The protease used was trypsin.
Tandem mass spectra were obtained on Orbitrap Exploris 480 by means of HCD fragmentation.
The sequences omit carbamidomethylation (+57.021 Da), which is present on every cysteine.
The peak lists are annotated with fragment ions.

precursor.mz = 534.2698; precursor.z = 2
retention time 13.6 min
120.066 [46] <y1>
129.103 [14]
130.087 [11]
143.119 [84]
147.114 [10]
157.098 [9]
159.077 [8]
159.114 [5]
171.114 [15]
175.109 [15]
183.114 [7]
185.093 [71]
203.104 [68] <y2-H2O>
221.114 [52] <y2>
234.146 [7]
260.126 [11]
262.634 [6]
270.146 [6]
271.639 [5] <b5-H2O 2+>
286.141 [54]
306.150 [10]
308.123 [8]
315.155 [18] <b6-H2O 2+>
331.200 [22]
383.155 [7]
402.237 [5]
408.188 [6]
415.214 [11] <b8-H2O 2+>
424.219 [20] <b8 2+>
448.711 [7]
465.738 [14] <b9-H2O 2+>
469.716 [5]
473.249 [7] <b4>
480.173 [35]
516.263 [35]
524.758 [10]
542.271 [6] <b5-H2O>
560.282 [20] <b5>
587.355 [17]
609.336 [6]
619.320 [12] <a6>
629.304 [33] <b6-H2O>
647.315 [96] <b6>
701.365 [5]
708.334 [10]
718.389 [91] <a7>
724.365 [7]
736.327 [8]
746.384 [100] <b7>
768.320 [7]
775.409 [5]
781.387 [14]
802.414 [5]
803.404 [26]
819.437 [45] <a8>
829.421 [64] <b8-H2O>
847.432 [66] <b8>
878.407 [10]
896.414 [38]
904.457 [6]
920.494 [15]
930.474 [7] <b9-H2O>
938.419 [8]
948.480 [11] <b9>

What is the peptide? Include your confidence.
RTNTSSVTTT
Est. probability: 99%

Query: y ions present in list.
y1 and y2.

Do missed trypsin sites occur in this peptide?
After R1; 1 in total.

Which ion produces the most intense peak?
m/z 746.384 is identified as b7, representing the first 7 residues (RTNTSSV), charge 1+.

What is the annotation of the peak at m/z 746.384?
The peak at m/z 746.384 is assigned to b7, which represents the first 7 residues (RTNTSSV), charge 1+.